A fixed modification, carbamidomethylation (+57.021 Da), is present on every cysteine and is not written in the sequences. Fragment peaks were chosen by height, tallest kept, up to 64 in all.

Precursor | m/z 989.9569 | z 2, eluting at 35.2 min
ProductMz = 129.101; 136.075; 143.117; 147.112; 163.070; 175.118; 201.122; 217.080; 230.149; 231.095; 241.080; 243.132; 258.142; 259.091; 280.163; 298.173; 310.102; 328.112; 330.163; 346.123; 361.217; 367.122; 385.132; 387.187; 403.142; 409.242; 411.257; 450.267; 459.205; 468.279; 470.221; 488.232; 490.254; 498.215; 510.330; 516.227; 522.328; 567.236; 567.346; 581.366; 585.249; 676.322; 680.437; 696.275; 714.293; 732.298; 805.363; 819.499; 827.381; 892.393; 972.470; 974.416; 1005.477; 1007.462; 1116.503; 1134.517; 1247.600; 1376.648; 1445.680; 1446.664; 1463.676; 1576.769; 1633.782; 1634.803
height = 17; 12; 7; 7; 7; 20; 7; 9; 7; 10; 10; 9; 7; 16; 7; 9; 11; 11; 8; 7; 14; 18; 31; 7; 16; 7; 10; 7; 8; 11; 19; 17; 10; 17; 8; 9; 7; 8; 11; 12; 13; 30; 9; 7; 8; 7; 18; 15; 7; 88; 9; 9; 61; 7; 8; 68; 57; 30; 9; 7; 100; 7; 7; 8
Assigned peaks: y1+ +R 175.118; y3+ +SV 361.217; y4+ +E 490.254; y6+ +GE 676.322; y7+ +E 805.363; y8+ +S 892.393; y9+ +I 1005.477; y10+ +E 1134.517; y11+ +L 1247.600; y12+ +E 1376.648; y13+ +S 1463.676; y14+ +I 1576.769; y15+ +G 1633.782; b2+ +EE 259.091; b3+ +S 346.123; b4+ +G 403.142; b5+ +I 516.227; b7+ +SE 732.298; b9+ +LE 974.416; y10-H2O+ 1116.503; y13-H2O+ 1445.680; y13-NH3+ 1446.664; b2-H2O+ 241.080; b3-H2O+ 328.112; b4-H2O+ 385.132; b5-H2O+ 498.215; b6-H2O+ 585.249; b7-H2O+ 714.293; b8-H2O+ 827.381; a2+ 231.095; a5+ 488.232; IS internal 201.122; ES internal 217.080; EL internal 243.132; SGI internal 258.142; ISE internal 330.163; ESGI internal 387.187; SELE internal 459.205
Best candidate: EESGISELEISEGEESVR (prob. 0.99)
Modified residues: none | Chemical formula: C80H131N21O37 | Explained intensity: 75% | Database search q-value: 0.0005 | Peptide ends: one end was not made by the enzyme | Residues whose order the peaks leave open: G13-E14, S16-V17

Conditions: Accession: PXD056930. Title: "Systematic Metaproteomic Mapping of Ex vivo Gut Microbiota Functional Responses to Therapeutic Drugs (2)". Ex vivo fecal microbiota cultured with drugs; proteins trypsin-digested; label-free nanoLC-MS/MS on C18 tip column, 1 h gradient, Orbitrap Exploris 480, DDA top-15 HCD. Recorded for this sample: organism: human gut metagenome; material: feces (ex vivo cultured gut microbiota). For digestion, trypsin was used. Spectra were acquired by HCD fragmentation; the instrument was Orbitrap Exploris 480.